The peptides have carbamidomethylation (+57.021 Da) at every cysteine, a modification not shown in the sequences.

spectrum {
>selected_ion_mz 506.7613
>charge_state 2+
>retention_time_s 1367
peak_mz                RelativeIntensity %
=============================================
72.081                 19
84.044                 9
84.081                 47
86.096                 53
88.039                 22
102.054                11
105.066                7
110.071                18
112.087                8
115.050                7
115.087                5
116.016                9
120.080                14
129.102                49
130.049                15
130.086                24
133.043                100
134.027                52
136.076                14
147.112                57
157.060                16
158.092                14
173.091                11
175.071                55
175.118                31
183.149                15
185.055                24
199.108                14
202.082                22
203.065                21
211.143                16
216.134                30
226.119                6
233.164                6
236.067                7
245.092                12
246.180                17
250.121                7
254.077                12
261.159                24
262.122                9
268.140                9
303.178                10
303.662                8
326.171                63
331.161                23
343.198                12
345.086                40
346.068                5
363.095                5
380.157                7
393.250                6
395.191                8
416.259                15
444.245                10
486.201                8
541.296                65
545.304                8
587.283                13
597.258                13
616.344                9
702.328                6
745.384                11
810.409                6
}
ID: TQLTEHQR
P(correct): 0.60
Alternatives: none in contention
Measured neutral mass: 1011.508 Da
Ions assigned: {"y1": 175.12, "y2": 303.18, "b3": 343.20, "b4": 444.25, "y1-NH3": 158.09, "b3-NH3": 326.17, "imm. E-H2O": 84.04, "imm. L/I": 86.10, "imm. E": 102.05, "imm. H": 110.07, "imm. R-NH3": 112.09}

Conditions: Organisms in this study: Caenorhabditis elegans and Homo sapiens. Proteins were proteolysed with trypsin. Measured on Q Exactive HF (HCD).